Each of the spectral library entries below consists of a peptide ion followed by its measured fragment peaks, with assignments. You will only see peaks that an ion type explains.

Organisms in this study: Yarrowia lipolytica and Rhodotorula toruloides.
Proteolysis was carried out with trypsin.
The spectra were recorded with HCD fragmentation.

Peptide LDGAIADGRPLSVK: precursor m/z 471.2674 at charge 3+
129.101 8 y1-H2O
130.085 7 y1-NH3
147.112 17 y1
173.055 7 int DG
201.123 23 a2
229.117 26 b2
242.149 6 int GAI
244.092 22 int DGA
246.180 6 y2
286.139 7 b3
329.183 5 a4
333.214 4 y3
339.164 4 b4-H2O
357.177 10 b4
378.740 24 y7^2
436.251 4 y8^2
462.763 2 y9-H2O^2
528.314 46 y10^2
543.351 6 y5
563.832 12 y11^2
592.343 100 y12^2
640.850 18 y13-H2O^2
649.857 98 y13^2
756.473 22 y7
871.498 29 y8
924.525 4 y9-H2O
925.503 3 y9-NH3
938.505 6 a10
942.536 55 y9
966.500 3 b10
1055.619 7 y10
Certainty: high, 99%

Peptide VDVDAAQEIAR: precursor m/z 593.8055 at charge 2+
143.080 3 int AA
158.092 5 y1-NH3
175.118 32 y1
187.106 27 a2
215.101 46 b2
229.128 9 y2-NH3
246.155 11 y2
286.139 6 int VDA
314.172 4 b3
359.238 7 y3
401.165 11 int DVDA
429.195 7 b4
486.758 5 y9^2
488.281 15 y4
500.235 4 b5
616.340 36 y5
687.377 51 y6
758.414 54 y7
873.440 100 y8
972.508 46 y9
1087.534 29 y10
Certainty: high, 99%

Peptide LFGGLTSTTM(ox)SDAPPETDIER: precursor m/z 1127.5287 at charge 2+
175.118 5 y1
375.201 7 b4
417.247 7 y3
532.268 6 y4
571.327 6 b6-H2O
633.318 11 y5
859.417 15 y7
956.467 100 y8
1027.505 26 y9
1118.530 11 precursor-H2O^2
1142.531 13 y10
1229.564 19 y11
1298.593 9 b13
1376.600 8 y12
1477.639 19 y13
1578.705 11 y14
1702.769 6 y16-CH4SO
Certainty: high, 99%

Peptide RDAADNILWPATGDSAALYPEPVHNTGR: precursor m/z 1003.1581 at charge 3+
136.075 4 immonium Y
159.090 11 immonium W
169.097 2 int PA
227.101 2 int PE
270.144 3 int PAT
378.682 3 b7^2
390.168 2 int YPE
390.707 12 y7^2
442.191 6 int PATGD
447.230 4 y4
503.756 19 y9^2
528.271 2 b9^2
529.233 8 b5
584.284 5 y5
585.288 16 y10^2
643.286 4 b6
677.345 3 y12^2
756.368 13 b7
780.409 20 y7
783.364 2 b15-H2O^2
792.377 5 b15^2
818.887 5 b16-H2O^2
827.900 3 b16^2
854.401 2 b17-H2O^2
863.411 12 b17^2
869.447 37 b8
909.457 5 y8
919.946 5 b18^2
976.977 15 y19^2
997.147 4 precursor-H2O^3
1006.504 100 y9
1027.528 6 a9
1055.525 83 b9
1070.017 5 y20^2
1169.566 33 y10
1223.621 4 b11
1282.653 13 y11
1353.686 8 y12
1496.718 3 b14
1511.742 3 y14
1683.785 3 y16
1725.813 5 b17
1838.877 4 b18
1952.963 5 y19
Certainty: high, 99%

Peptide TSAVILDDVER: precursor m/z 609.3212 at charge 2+
161.091 6 a2
171.075 18 b2-H2O
175.119 10 y1
189.086 5 b2
229.118 7 int LD
242.112 47 b3-H2O
260.123 25 b3
331.196 20 a4
359.192 30 b4
403.228 11 y3
472.277 7 b5
518.254 11 y4
633.284 36 y5
746.367 83 y6
859.450 100 y7
958.516 41 y8
1029.553 29 y9
Certainty: high, 99%

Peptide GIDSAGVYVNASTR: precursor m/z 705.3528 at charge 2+
143.117 18 a2
331.124 12 int DSAG
434.242 100 y4
548.279 18 y5
582.286 10 b7-H2O
647.345 22 y6
810.409 67 y7
909.473 13 y8
966.498 84 y9
1037.535 20 y10
1124.561 9 y11
1239.594 19 y12
Certainty: high, 99%